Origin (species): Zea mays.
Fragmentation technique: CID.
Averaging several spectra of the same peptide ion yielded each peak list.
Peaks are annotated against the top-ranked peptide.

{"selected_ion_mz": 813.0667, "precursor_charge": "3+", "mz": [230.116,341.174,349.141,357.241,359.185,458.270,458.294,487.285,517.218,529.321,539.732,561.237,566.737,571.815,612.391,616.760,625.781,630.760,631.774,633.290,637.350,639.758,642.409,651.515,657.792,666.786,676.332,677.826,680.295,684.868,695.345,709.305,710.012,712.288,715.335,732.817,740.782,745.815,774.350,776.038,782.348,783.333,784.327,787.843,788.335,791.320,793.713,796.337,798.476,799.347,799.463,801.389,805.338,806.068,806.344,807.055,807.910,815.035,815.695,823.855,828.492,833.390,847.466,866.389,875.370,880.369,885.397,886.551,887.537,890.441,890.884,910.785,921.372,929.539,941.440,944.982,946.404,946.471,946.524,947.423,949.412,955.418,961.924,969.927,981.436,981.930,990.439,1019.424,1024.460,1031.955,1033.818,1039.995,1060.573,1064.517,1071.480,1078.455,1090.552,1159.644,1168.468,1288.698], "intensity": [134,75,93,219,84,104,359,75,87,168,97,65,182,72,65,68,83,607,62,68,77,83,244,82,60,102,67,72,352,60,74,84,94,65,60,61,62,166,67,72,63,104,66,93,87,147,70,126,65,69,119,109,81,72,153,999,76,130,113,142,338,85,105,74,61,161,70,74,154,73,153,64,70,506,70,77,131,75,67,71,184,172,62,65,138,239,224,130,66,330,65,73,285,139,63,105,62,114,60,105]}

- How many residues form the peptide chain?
  21 residues in total.

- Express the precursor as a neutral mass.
  Result 2436.178 Da; calc: (m/z − 1.00728) × 3.

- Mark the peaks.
  357.241 [y3]; 458.294 [y4]; 529.321 [y5]; 642.409 [y6]; 828.492 [y7]; 929.539 [y8]; 1060.573 [y9]; 1159.644 [y10]; 1288.698 [y11]; 1039.995 [y19(2+)]; 359.185 [b2]; 949.412 [b8]; 1078.455 [b9]; 539.732 [b9(2+)]; 639.758 [b11(2+)]; 805.338 [b14(2+)]; 990.439 [b17(2+)]; 571.815 [y10-NH3(2+)]; 341.174 [b2-H2O]; 349.141 [b6-H2O(2+)]; 784.327 [b7-H2O]; 566.737 [b10-NH3(2+)]; 630.760 [b11-H2O(2+)]; 680.295 [b12-H2O(2+)]; 745.815 [b13-H2O(2+)]; 796.337 [b14-H2O(2+)]; 946.404 [b16-NH3(2+)]; 981.436 [b17-H2O(2+)]; 981.930 [b17-NH3(2+)]; 1031.955 [b18-H2O(2+)]; 807.055 [p-H2O(3+)]

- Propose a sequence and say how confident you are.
  W(ox)RPGSDSFEAEVMTWLATPLK, probability 99%

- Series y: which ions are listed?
  y3, y4, y5, y6, y7, y8, y9, y10, y11 and y19.

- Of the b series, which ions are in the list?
  b2, b8, b9, b11, b14 and b17.